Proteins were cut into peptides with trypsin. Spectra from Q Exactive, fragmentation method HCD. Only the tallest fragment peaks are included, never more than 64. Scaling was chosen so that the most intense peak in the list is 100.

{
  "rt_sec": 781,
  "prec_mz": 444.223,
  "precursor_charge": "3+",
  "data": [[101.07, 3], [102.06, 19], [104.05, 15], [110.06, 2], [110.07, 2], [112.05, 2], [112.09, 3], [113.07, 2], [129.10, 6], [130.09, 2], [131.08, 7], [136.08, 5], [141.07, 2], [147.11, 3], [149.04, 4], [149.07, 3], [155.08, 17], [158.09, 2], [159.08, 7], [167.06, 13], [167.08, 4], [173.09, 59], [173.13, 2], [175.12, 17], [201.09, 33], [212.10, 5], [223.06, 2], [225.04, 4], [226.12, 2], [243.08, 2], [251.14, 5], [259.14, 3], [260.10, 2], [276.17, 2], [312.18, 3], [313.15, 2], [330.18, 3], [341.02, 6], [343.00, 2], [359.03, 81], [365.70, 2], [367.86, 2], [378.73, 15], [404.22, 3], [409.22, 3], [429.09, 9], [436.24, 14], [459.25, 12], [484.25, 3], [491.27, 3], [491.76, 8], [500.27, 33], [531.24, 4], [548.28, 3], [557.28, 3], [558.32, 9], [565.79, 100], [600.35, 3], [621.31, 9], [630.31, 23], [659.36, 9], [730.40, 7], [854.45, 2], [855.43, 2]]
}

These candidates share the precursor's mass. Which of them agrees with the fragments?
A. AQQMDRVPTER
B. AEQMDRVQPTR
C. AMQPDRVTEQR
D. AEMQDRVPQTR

D
Looking at matched b and y ions, we get 2 for A, 9 for B, 2 for C and 11 for D.

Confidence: 99%
Fragment matches:
* 175.12 = y1
* 276.17 = y2
* 404.22 = y3
* 251.14 = y4++
* 600.35 = y5
* 378.73 = y6++
* 436.24 = y7++
* 500.27 = y8++
* 565.79 = y9++
* 630.31 = y10++
* 201.09 = b2
* 158.09 = y1-NH3
* 259.14 = y2-NH3
* 484.25 = y4-NH3
* 854.45 = y7-NH3
* 491.27 = y8-H2O++
* 491.76 = y8-NH3++
* 557.28 = y9-NH3++
* 621.31 = y10-H2O++
* 173.09 = a2
* 226.12 = internal PQ
* 260.10 = internal MQ
* 531.24 = internal MQDR
* 101.07 = imm Q
* 102.06 = imm E
* 104.05 = imm M
* 112.09 = imm R-NH3
Likely co-fragmented peptide: ASATVFHR [z=2] - b2 159.08, y2 312.18, y3 459.25, y4 558.32, y5 659.36, y6 730.40